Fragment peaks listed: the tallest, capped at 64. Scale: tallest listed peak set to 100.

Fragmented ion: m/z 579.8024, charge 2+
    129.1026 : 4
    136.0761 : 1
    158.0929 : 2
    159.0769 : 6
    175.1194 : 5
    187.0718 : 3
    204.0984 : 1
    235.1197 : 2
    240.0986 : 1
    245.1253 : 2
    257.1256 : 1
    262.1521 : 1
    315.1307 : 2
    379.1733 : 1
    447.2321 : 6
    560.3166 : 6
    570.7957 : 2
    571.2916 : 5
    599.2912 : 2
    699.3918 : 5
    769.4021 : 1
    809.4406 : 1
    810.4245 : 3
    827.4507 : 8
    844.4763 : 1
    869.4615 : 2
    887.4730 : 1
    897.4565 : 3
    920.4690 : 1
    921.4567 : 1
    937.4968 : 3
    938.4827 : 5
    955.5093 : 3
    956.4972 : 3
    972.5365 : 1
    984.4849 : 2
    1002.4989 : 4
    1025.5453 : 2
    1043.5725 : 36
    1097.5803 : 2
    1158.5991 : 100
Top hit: DAQQRLGQSR (very high, 99%)
Molecular formula: C45H79N19O17
Monoisotopic mass: 1157.5901 Da
Mass error: +0.1 ppm
Share of listed intensity explained: 86%
Bonds covered: 8 of 9
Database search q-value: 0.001
Source protein: Laminin subunit alpha-4 (LAMA4, Q16363)
Protein's organism: Homo sapiens
Order taken from the database: Q4-R5
Ion assignments: {"158.0929": "y1-17", "159.0769": "a2", "175.1194": "y1", "187.0718": "b2", "245.1253": "y2-17", "257.1256": "internal-QQ", "262.1521": "y2", "315.1307": "b3", "447.2321": "y4", "560.3166": "y5", "570.7957": "precursor-18^2", "571.2916": "precursor-17^2", "599.2912": "b5", "699.3918": "y6-17", "769.4021": "b7", "827.4507": "y7-17", "844.4763": "y7", "869.4615": "a8", "897.4565": "b8", "955.5093": "y8-17", "956.4972": "a9", "972.5365": "y8", "984.4849": "b9", "1043.5725": "y9", "1158.5991": "precursor"}

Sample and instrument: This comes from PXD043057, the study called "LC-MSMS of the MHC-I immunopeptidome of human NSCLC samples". Sample origin: Homo sapiens. Recorded for this sample: material: lung tumor tissue; clinical group: non-small cell lung carcinoma; extract: MHC class I immunoprecipitation (W6/32), eluted peptides. The peptides under study were measured in the absence of a protease digestion step. For these measurements the instrument was orbitrap.